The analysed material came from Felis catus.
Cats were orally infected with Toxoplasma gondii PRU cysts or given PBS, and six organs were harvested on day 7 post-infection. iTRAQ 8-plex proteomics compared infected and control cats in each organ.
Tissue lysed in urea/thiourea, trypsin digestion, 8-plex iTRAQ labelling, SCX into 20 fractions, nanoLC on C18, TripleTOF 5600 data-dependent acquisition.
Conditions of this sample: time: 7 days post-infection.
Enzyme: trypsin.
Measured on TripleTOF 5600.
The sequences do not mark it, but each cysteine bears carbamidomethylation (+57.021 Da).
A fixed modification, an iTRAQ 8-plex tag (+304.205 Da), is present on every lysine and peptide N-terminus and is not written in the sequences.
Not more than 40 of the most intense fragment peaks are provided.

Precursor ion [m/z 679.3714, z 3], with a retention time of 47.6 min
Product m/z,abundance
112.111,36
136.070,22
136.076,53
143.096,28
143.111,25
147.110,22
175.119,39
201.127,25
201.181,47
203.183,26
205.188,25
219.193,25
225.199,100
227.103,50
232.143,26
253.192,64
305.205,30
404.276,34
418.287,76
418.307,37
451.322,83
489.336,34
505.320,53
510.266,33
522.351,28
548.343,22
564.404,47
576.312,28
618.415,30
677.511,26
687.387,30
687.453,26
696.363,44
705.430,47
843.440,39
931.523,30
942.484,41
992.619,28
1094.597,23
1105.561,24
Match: ISLSPEYVFSVSTFR (high, 99%)
PTMs: only the fixed ones
Formula: C88[13C]7H146N21[15N]O27
Monoisotopic mass: 2035.0933 Da
Intensity explained: 35%
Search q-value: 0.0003
Source protein: Collagen type VI alpha 3 chain (COL6A3, A0ABI7X184)
Observed mass: 2035.092 Da
Interpreted peaks: immonium Y at 136.076 | y1 at 175.119 | b1 at 418.287 | b2 at 505.320 | y4 at 510.266 | b3 at 618.415 | y6 at 696.363 | b4 at 705.430 | y7 at 843.440 | b6 at 931.523 | y8 at 942.484 | b7 at 1094.597 | y9 at 1105.561